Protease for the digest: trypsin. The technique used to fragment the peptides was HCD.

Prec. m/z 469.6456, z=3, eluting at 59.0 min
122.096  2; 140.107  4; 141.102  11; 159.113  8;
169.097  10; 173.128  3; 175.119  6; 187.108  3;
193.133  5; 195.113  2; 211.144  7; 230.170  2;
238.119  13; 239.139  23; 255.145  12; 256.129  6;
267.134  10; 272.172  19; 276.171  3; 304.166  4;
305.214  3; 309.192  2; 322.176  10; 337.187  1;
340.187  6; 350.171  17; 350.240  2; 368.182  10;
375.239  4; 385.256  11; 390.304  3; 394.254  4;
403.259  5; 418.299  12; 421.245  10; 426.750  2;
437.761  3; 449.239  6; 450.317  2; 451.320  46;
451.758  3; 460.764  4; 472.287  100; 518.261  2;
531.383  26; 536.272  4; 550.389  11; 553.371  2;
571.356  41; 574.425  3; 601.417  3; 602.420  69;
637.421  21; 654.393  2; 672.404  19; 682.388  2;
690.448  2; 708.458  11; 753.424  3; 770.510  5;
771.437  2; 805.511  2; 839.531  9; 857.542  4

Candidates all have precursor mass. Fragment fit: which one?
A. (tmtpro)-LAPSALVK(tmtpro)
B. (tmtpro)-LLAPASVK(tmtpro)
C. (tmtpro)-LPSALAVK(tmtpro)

B = (tmtpro)-LLAPASVK(tmtpro). Totals of matched b and y ions: 4 for A, 11 for B and 4 for C.

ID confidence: 0.99
Identified fragments: 451.320 = y1, 550.389 = y2, 637.421 = y3, 708.458 = y4, 805.511 = y5, 403.259 = y5++, 418.299 = b1, 531.383 = b2, 602.420 = b3, 770.510 = b5, 857.542 = b6, 690.448 = y4-H2O, 394.254 = y5-H2O++, 839.531 = b6-H2O, 390.304 = a1, 574.425 = a3, 238.119 = internal PAS-H2O, 256.129 = internal PAS, 305.214 = intact tag